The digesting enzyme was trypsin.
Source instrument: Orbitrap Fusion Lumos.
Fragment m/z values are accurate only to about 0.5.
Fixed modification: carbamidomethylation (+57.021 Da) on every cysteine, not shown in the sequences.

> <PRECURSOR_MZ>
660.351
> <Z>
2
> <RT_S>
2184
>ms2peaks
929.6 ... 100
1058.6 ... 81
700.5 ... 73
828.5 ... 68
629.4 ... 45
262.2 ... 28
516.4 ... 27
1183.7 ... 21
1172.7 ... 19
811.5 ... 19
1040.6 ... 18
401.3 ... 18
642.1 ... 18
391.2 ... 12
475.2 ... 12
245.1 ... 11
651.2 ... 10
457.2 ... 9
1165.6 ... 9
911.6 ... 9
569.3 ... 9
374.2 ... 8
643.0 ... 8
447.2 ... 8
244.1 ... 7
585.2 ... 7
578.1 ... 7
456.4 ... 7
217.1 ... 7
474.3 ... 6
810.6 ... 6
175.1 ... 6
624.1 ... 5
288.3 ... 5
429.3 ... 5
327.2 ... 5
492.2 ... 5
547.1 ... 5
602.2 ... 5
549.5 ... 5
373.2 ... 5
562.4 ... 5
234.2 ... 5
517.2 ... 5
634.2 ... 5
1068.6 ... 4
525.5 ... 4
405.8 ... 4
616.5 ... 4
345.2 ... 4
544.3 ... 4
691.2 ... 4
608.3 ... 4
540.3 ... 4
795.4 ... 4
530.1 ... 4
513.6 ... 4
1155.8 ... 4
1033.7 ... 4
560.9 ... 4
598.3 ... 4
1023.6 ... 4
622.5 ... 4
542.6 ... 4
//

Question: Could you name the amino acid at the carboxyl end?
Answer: That is arginine (R).

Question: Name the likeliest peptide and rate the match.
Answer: FNETQALDLLR
Probability: 99%

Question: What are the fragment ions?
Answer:
- 175.1: y(1)
- 234.2: a(2)
- 244.1: b(2)-H2O
- 245.1: b(2)-NH3
- 262.2: b(2)
- 288.3: y(2)
- 373.2: b(3)-H2O
- 374.2: b(3)-NH3
- 391.2: b(3)
- 401.3: y(3)
- 474.3: b(4)-H2O
- 475.2: b(4)-NH3
- 492.2: b(4)
- 516.4: y(4)
- 517.2: y(4) 13C
- 602.2: b(5)-H2O
- 629.4: y(5)
- 651.2: p-H2O^2+
- 691.2: b(6)
- 700.5: y(6)
- 810.6: y(7)-H2O
- 811.5: y(7)-NH3
- 828.5: y(7)
- 911.6: y(8)-H2O
- 929.6: y(8)
- 1040.6: y(9)-H2O
- 1058.6: y(9)
- 1172.7: y(10)

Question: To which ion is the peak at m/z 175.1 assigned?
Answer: For m/z 175.1, the assignment is y(1): the last residue (R), charge 1+.

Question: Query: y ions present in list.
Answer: y1, y2, y3, y4, y5, y6, y7, y8, y9 and y10.